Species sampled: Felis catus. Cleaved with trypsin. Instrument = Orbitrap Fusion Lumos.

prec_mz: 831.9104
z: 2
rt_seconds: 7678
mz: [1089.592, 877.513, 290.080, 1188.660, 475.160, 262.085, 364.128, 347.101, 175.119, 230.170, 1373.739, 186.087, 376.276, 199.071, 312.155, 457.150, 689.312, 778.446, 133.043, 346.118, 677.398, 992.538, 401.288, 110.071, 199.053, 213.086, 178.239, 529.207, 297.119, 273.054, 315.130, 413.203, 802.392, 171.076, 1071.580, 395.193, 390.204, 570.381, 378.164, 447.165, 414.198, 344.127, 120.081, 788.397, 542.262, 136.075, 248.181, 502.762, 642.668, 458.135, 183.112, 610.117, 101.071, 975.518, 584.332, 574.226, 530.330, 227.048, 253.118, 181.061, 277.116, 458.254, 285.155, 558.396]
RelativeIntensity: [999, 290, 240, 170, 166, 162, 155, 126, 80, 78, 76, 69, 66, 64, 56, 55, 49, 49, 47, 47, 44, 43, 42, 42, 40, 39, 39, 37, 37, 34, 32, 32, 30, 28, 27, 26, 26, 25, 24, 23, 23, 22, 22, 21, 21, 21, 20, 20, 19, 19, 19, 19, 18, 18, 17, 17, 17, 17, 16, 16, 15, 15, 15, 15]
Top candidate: C(cam)EGQVPDVTFELLR [high]
Mods: carbamidomethylation on C1; Theoretical neutral mass: 1661.8083 Da; Mass error: -1.2 ppm; Intensity explained: 76%; Bond coverage: 11 of 13; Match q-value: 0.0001; Measured neutral mass: 1661.806 Da; Order not shown by the fragments: C1-E2
Identified fragments:
1089.592  y9
877.513  y7
290.080  b2
1188.660  y10
475.160  b4
262.085  a2
347.101  b3
175.119  y1
1373.739  y12
186.087  GQ internal
312.155  VPD internal
457.150  b4-H2O
689.312  PDVTFE internal
778.446  y6
133.043  a1
677.398  y5
992.538  y8
401.288  y3
213.086  PD internal
297.119  EGQ-H2O internal
315.130  EGQ internal
413.203  PDVT internal
1071.580  y9-H2O
390.204  FEL internal
378.164  TFE internal
447.165  a4
414.198  EGQV internal
120.081  immonium F
458.135  b4-NH3
101.071  immonium Q
975.518  y8-NH3
574.226  b5
530.330  y4
277.116  FE internal
285.155  GQV internal